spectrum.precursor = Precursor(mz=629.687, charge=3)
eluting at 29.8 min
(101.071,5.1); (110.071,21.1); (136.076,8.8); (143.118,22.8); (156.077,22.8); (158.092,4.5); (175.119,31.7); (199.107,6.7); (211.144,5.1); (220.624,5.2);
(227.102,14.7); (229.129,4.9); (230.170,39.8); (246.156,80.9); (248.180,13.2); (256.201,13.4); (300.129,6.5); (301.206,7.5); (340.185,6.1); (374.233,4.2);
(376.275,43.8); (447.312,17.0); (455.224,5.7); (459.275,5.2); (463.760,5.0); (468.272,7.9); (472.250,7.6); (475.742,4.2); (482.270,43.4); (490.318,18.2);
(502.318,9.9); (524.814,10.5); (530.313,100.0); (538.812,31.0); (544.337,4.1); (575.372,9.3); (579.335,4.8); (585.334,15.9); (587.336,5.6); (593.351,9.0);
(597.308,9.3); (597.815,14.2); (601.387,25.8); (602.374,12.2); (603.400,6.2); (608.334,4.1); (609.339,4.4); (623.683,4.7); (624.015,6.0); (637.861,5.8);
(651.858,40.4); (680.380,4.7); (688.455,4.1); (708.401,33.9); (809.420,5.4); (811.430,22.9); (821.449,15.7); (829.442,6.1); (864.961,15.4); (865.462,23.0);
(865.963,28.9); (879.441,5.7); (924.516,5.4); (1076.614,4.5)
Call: (tmt)-C(cam)K(tmt)SELPELPEAR
How sure: 99%
Lower-ranked matches: none
PTMs: a TMT 6/10/11-plex tag on the N-terminus, carbamidomethylation on C1 and a TMT 6/10/11-plex tag on K2
Chemical formula: C76[13C]8H141N19[15N]2O25S
Intensity explained: 42%
Source protein: Aspartyl/glutamyl-tRNA(Asn/Gln) amidotransferase subunit B (gatB, A0A6P1ZJX9)
Residues: 291-302
Measured neutral mass: 1886.039 Da
Order not shown by the fragments: C1-K2, S3-E4, P9-E10
Peaks accounted for: 158.092 -> y1-NH3, 175.119 -> y1, 229.129 -> y2-NH3, 230.170 -> whole tag, 246.156 -> y2, 340.185 -> ELP internal, 374.233 -> b2++, 455.224 -> y4-NH3, 472.250 -> y4, 482.270 -> b4++, 538.812 -> b5++, 585.334 -> y5, 587.336 -> b6++, 623.683 -> prec-H2O+++, 624.015 -> prec-NH3+++, 651.858 -> b7++, 708.401 -> b8++, 811.430 -> y7, 821.449 -> b10++, 924.516 -> y8, 1076.614 -> b5

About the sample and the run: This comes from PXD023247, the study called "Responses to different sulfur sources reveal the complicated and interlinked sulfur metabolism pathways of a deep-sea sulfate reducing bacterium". Source species: Oceanidesulfovibrio marinus. The sample: run type: fraction series; strain: CS1; material: cells. Cleavage enzyme: trypsin. Recorded with HCD fragmentation (instrument: Q Exactive Plus).